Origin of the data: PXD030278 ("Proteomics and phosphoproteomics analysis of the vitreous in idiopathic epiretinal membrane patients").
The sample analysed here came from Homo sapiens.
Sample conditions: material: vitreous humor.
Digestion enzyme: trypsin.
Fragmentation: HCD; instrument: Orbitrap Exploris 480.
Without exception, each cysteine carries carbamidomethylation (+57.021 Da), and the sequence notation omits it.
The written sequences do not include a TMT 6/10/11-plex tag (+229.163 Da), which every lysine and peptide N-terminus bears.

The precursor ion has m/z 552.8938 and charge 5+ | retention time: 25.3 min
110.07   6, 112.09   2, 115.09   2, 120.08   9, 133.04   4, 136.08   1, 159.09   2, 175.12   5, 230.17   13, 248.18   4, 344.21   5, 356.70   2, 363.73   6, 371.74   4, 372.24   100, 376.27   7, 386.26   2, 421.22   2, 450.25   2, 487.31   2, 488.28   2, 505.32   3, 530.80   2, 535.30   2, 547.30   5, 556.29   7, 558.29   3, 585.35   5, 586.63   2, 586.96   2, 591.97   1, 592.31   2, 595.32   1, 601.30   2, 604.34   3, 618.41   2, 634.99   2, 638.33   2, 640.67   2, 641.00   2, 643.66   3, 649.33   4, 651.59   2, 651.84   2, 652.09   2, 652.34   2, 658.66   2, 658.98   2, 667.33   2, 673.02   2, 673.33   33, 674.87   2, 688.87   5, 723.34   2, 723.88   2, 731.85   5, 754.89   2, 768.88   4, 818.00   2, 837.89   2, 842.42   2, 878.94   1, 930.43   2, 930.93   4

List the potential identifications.
NPDRELRPWCFTTDPNKR
Estimated probability: 0.99

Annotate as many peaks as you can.
175.12 -> y1 | 372.24 -> y4++ | 530.80 -> y7++ | 640.67 -> y13+++ | 344.21 -> b1 | 556.29 -> b3 | 356.70 -> b4++ | 421.22 -> b5++ | 604.34 -> b8++ | 601.30 -> b12+++ | 634.99 -> b13+++ | 673.33 -> b14+++ | 363.73 -> y4-NH3++ | 547.30 -> b7-NH3++ | 688.87 -> b9-NH3++ | 768.88 -> b10-NH3++ | 842.42 -> b11-NH3++ | 112.09 -> imm R-NH3 | 120.08 -> imm F | 133.04 -> imm C(cam) | 159.09 -> imm W | 230.17 -> cleaved tag

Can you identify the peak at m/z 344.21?
The ion b1 gives the peak at m/z 344.21; it corresponds to the first residue (N), charge 1+.

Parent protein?
Plasminogen (PLG, P00747), residues 236 to 253.

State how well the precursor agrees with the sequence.
The computed m/z is 552.8939; the error is therefore -0.2 ppm.

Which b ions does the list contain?
b1, b3, b4, b5, b8, b12, b13 and b14.